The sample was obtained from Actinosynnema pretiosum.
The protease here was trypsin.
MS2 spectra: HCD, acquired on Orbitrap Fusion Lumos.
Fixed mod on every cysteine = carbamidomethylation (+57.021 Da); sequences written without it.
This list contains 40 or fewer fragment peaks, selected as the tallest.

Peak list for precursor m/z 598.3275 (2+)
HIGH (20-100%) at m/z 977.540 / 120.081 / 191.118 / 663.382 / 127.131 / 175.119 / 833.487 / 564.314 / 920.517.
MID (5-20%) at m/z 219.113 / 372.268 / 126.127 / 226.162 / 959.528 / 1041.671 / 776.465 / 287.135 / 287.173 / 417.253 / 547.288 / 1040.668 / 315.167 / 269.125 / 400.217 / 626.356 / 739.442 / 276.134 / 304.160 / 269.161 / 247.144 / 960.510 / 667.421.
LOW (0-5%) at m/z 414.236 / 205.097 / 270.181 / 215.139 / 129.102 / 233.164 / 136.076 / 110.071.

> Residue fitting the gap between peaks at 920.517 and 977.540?
The separation is 57.023, consistent with glycine (G) at residue mass 57.021.

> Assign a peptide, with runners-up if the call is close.
1. AFGSGIVFLER - 99%

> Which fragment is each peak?
175.12 (y(1)); 304.16 (y(2)); 564.31 (y(4)); 663.38 (y(5)); 776.47 (y(6)); 833.49 (y(7)); 920.52 (y(8)); 977.54 (y(9)); 219.11 (b(2)); 276.13 (b(3)); 287.14 (y(2)-17); 400.22 (y(3)-17); 547.29 (y(4)-17); 959.53 (y(9)-18); 960.51 (y(9)-17); 191.12 (a(2)); 205.10 (int FG); 247.14 (int VF); 270.18 (int GIV); 315.17 (int GSGI); 417.25 (int GIVF); 120.08 (imm. F)